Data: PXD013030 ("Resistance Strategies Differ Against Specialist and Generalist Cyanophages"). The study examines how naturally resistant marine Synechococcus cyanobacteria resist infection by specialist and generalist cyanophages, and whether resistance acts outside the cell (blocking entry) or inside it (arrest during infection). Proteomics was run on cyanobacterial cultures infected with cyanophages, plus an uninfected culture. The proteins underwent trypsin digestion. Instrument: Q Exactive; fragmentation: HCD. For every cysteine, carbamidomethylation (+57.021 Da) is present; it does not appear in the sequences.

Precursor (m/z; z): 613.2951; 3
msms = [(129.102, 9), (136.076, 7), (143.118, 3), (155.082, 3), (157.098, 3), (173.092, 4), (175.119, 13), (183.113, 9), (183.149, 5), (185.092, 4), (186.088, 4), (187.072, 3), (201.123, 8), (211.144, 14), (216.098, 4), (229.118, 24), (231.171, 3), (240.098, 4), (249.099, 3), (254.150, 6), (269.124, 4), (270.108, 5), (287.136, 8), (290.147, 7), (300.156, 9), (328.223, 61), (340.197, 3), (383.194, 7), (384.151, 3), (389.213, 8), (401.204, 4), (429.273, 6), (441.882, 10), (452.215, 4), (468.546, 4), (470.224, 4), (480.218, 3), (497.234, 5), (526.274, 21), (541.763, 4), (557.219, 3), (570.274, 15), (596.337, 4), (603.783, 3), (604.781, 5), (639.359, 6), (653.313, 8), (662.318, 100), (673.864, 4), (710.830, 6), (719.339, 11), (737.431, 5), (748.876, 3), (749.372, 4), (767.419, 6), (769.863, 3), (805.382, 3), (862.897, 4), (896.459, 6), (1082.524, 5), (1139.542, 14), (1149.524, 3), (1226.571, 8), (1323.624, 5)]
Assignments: y1 +R at 175.12; y2 +D at 290.15; y3 +V at 389.21; y4 +H at 526.27; y5 +I at 639.36; y6 +Q at 767.42; y7 +E at 896.46; y9 +GE at 1082.52; y9(2+) at 541.76; y10 +G at 1139.54; y10(2+) at 570.27; y11 +S at 1226.57; y12 +P at 1323.62; y12(2+) at 662.32; y13(2+) +N at 719.34; y14(2+) +T at 769.86; y15(2+) +A at 805.38; y16(2+) +D at 862.90; b2 +LD at 229.12; b3 +A at 300.16; b4 +T at 401.20; y11-18(2+) at 604.78; y12-18(2+) at 653.31; y13-17(2+) at 710.83; b4-18 at 383.19; b5-18 at 497.23; a2 at 201.12; AT-18 internal at 155.08; PS-28 internal at 157.10; AT internal at 173.09; PS internal at 185.09; DA internal at 187.07; TN internal at 216.10; ATN-18 internal at 269.12; ATN internal at 287.14; PSGGEE internal at 557.22
Proposed sequence: LDATNPSGGEEQIHVDR (99%)
PTMs: none; Chemical formula: C75H120N24O30; Theoretical neutral mass: 1836.8602 Da; Intensity explained: 64%; Bonds covered: 15 of 16; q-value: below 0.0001; Observed mass: 1836.863 Da; Order not fixed by the main ion series: G9-E10